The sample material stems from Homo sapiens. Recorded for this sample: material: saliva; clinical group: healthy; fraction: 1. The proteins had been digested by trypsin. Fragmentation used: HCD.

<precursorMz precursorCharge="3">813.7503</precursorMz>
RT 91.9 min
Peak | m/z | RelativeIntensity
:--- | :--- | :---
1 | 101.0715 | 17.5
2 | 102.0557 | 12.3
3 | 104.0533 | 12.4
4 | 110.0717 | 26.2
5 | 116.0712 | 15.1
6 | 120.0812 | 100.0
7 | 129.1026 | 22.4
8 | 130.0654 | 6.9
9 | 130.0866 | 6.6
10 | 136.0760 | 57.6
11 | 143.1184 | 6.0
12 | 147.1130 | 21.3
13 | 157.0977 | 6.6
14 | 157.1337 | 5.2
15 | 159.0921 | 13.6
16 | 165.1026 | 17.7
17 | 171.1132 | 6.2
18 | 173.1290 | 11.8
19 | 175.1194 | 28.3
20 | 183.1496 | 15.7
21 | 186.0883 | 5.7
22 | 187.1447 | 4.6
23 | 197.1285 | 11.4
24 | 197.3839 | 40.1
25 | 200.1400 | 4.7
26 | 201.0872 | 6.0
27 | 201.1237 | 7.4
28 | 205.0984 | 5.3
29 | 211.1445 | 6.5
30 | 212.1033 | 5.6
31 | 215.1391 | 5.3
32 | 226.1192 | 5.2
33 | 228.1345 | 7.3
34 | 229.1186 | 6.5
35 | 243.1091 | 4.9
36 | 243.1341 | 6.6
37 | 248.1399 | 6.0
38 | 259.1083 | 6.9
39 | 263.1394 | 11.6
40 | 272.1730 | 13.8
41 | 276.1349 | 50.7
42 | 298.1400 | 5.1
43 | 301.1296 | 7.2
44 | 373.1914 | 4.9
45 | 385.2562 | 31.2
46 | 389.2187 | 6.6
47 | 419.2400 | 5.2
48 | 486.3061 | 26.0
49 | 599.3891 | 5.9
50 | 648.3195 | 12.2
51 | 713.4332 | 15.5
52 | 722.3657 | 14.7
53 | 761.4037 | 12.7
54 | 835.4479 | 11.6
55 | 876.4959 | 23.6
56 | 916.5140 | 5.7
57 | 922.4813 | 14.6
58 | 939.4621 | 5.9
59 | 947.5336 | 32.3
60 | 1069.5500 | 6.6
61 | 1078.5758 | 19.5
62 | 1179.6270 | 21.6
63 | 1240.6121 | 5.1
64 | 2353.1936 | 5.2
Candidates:
  FQLC[Carbamidomethyl]VLGQNAQTMAYNITPLR picked at isotope +1	0.90
Calculated mass: 2437.2246 Da
Protein: Cold shock domain-containing protein E1 (CSDE1, O75534)
Organism: Homo sapiens
Measured neutral mass: 2438.229 Da (M+1 peak)
Stretches of unproven order: F1-Q2, C4-V5, G7-Q11, P19-L20
Peak labels: 120.0812 is F immonium, 136.0760 is Y immonium, 276.1349 is b2, 947.5336 is y8, 385.2562 is y3, 175.1194 is y1, 486.3061 is y4, 876.4959 is y7, 1179.6270 is y10, 1078.5758 is y9, 101.0715 is Q immonium, 183.1496 is internal PL-CO, 713.4332 is y6, 761.4037 is b6, 104.0533 is M immonium, 648.3195 is b5, 197.1285 is internal IT-H2O, 228.1345 is internal NI, 259.1083 is b2-NH3, 389.2187 is b3, 211.1445 is internal PL, 171.1132 is internal LG, 248.1399 is a2, 143.1184 is internal LG-CO, 599.3891 is y5, 186.0883 is internal GQ, 215.1391 is internal IT, 373.1914 is internal LC[Carbamidomethyl]V, 243.1091 is internal QN, 200.1400 is internal NI-CO, 187.1447 is internal IT-CO